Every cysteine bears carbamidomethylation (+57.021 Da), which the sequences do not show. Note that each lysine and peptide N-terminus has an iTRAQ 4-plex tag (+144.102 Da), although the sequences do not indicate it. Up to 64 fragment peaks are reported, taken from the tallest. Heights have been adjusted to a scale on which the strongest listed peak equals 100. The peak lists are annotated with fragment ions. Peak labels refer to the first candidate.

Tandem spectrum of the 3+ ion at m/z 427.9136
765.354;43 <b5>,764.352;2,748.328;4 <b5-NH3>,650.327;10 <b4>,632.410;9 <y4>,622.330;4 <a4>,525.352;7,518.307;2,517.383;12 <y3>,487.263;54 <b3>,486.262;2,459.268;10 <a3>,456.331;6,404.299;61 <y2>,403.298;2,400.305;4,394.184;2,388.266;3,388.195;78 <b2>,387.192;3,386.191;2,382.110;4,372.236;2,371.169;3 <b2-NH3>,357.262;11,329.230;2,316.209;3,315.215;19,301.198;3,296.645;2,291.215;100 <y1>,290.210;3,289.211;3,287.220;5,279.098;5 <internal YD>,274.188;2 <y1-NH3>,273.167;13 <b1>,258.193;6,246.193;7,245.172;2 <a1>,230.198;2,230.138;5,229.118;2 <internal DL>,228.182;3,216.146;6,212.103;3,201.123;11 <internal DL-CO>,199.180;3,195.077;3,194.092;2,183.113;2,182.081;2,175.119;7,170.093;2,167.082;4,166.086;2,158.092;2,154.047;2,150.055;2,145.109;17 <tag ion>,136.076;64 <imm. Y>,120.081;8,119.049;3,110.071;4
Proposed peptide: QDVYDLLK (0.99)
Formula: C53[13C]6H96N12[15N]2O17; Theoretical neutral mass: 1280.7220 Da; Mass error: -2.4 ppm; Protein match: 26S proteasome non-ATPase regulatory subunit 1 (Psmd1, Q3TXS7); Precursor neutral mass: 1280.719 Da; Order not fixed by the main ion series: none

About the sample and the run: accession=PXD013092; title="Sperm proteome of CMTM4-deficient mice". The sample under study is from Mus musculus. Conditions of this sample: material: sperm; itraq mix: Cmtm4 knockout and wild type. Digestion protease: trypsin. MS/MS acquired on Q Exactive.